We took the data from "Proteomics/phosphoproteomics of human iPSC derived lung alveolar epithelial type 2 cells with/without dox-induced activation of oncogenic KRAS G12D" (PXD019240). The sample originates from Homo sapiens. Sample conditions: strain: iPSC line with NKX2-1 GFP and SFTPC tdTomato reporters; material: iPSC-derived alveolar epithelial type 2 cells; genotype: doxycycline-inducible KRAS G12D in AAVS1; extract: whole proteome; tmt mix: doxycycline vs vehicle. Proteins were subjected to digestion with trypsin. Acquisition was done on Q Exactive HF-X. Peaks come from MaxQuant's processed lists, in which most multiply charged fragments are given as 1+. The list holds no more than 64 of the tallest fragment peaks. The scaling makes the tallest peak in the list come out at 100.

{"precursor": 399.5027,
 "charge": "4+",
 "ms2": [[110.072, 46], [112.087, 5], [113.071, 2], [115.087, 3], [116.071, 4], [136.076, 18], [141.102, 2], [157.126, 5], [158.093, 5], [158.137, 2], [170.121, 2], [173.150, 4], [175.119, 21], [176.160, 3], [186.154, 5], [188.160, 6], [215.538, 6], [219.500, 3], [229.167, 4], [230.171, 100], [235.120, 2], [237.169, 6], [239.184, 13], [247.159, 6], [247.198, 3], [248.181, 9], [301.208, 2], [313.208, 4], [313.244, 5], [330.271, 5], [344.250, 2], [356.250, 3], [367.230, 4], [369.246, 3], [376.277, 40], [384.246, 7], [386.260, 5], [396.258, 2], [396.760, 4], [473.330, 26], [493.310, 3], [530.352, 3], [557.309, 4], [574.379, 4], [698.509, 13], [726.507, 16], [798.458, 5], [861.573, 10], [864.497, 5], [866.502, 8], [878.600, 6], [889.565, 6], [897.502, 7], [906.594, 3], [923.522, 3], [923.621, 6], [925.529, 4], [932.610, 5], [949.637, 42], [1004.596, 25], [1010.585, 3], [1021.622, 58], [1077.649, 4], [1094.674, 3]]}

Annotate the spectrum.
376.277 = y1, 473.330 = y2, 237.169 = y2(2+), 574.379 = y3, 906.594 = b3, 1021.622 = b4, 726.507 = b2-NH3, 889.565 = b3-NH3, 1004.596 = b4-NH3, 878.600 = a3, 112.087 = immonium R-NH3, 136.076 = immonium Y, 230.171 = intact tag

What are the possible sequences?
(tmt)-RK(tmt)YDTPK(tmt) [95%]

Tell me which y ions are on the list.
y1, y2 and y3.

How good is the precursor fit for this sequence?
Calculation gives m/z 399.5026, hence an error of +0.4 ppm.